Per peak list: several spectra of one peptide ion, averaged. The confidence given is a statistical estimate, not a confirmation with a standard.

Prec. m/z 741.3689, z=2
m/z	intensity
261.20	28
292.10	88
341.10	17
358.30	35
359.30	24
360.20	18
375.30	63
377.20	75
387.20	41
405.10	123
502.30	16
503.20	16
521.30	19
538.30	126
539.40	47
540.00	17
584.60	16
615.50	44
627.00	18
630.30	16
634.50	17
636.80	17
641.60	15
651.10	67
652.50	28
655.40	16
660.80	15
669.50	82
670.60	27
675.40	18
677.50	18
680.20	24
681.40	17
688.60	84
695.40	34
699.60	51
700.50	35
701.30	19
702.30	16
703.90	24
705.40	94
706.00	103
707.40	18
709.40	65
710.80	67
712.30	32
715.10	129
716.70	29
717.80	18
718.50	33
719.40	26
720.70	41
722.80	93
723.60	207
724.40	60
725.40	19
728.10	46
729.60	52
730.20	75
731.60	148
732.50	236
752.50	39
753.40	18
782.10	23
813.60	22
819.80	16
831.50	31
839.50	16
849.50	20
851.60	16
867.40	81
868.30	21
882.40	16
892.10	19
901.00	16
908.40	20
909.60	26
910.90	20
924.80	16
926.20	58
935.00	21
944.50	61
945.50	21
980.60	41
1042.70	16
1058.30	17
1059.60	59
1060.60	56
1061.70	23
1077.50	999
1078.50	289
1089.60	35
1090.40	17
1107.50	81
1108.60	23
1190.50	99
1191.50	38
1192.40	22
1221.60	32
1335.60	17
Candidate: GSM(+15.99)LPLDTLYNNK (0.99)
Molecular formula: C64H104N16O22S; Calculated mass: 1480.7232 Da; Matched intensity: 54%; Order taken from the database: G1-S2, N12-K13
Ions assigned:
1077.50  y9
1078.50  y9 iso1
732.50  parent-H2O^2+
538.30  y4
405.10  b4
1190.50  y10
292.10  b3
669.50  y11^2+
867.40  y7
1107.50  b10
730.20  b7
377.20  a4
375.30  y3
944.50  b9
1059.60  y9-H2O
980.60  y8
387.20  b4-H2O
752.50  y6
1191.50  y10 iso1
1089.60  b10-H2O
1221.60  b11
712.30  b7-H2O
831.50  b8
261.20  y2
1108.60  b10 iso1
868.30  y7 iso1
945.50  b9 iso1
849.50  y7-H2O
753.40  y6 iso1
1090.40  b10-H2O iso1

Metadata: The specimen is from Schizosaccharomyces pombe. Fragmentation = CID. Fragment masses are of low resolution, good to about 0.5 m/z.